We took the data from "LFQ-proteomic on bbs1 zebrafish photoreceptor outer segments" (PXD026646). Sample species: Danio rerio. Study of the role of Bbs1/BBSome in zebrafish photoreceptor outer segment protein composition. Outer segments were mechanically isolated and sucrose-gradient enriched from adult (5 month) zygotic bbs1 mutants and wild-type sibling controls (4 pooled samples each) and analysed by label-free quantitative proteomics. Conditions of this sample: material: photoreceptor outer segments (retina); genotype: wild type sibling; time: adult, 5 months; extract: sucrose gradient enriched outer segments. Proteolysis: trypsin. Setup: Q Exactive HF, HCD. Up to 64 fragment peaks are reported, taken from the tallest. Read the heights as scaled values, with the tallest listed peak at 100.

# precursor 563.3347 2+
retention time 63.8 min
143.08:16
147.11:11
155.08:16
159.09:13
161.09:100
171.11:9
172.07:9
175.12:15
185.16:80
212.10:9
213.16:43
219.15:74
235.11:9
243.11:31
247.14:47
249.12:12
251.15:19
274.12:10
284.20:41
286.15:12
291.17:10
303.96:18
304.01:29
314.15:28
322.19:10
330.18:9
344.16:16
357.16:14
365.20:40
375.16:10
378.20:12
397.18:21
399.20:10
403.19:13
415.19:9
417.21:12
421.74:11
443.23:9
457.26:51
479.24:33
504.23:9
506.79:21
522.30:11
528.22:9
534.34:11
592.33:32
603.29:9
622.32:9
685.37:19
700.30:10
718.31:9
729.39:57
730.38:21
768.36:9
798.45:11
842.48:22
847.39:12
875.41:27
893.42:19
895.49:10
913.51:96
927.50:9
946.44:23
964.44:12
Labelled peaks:
147.11: y1
171.11: internal VA
185.16: a2
213.16: b2
251.15: internal LH
284.20: b3
291.17: y3
322.19: internal ALH
365.20: y7^2
378.20: y4
421.74: y8^2
457.26: y9^2
479.24: y5
506.79: y10^2
534.34: b5
592.33: y6
729.39: y7
842.48: y8
895.49: y9-H2O
913.51: y9
Proposed sequence: IVALHLTSSGK, secure, 99%
Formula: C50H88N14O15
Error: -0.5 ppm
Matched intensity: 44%
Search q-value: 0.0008
Precursor neutral mass: 1124.655 Da
Order taken from the database: S9-G10